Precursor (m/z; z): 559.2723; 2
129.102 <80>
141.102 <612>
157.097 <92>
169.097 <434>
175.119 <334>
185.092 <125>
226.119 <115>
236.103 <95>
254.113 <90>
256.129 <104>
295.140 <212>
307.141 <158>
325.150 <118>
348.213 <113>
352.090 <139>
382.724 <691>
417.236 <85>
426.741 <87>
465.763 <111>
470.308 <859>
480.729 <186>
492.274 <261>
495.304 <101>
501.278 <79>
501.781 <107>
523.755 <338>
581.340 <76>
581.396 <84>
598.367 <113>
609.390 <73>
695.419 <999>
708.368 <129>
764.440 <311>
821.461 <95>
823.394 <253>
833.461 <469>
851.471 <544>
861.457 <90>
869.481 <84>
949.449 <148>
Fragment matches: 175.119 -> y1 +R; 470.308 -> y4 +PVV; 598.367 -> y5 +Q; 695.419 -> y6 +P; 348.213 -> y6++; 949.449 -> y8 +SS(+79.97); 523.755 -> y9++ +P; 169.097 -> b2 +AP; 256.129 -> b3 +S; 581.340 -> y5-NH3; 764.440 -> y7-H3PO4; 382.724 -> y7-H3PO4++; 851.471 -> y8-H3PO4; 325.150 -> b4-H3PO4; 141.102 -> a2; 157.097 -> int. PS-CO; 185.092 -> int. PS; 226.119 -> int. PQ; 352.090 -> int. PSS(+79.97)
Top hit: APSS(+79.97)PQPVVR (99%)
Error: -2.5 ppm | From protein: Uncharacterized protein (AXG93_2381s1380, A0A176VQ56) | Residues: 27-36 | Measured neutral mass: 1116.530 Da

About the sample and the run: Organism: Marchantia polymorpha. Proteins were digested with trypsin. Fragmentation by HCD; spectra measured on Orbitrap Exploris 480.